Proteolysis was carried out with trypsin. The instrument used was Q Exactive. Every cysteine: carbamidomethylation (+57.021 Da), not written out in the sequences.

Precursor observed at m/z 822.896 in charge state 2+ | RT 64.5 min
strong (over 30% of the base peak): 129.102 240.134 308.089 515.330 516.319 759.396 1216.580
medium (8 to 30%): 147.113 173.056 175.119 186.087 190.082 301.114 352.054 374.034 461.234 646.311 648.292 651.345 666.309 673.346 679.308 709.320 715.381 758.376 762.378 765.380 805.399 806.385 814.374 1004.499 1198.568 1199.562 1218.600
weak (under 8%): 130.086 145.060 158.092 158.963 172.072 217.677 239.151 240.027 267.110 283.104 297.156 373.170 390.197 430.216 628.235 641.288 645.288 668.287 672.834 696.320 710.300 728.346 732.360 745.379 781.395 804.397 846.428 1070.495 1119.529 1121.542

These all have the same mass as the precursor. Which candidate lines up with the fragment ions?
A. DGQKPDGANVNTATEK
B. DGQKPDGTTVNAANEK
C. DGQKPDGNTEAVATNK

Answer: B, DGQKPDGTTVNAANEK. The number of matched b and y ions is 9 for A, 14 for B and 9 for C.

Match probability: 0.99
Interpreted peaks:
- y(1)-H2O, 129.102
- y(1)-NH3, 130.086
- a(2), 145.060
- y(1), 147.113
- b(2), 173.056
- b(3)-H2O, 283.104
- b(3), 301.114
- y(3)-NH3, 373.170
- y(3), 390.197
- y(4), 461.234
- b(6), 641.288
- y(6), 646.311
- y(13)++, 672.834
- y(7), 745.379
- y(15)++, 765.380
- p-NH3++, 814.374
- y(8), 846.428
- y(10), 1004.499
- y(11), 1119.529
- y(12)-H2O, 1198.568
- y(12)-NH3, 1199.562
- y(12), 1216.580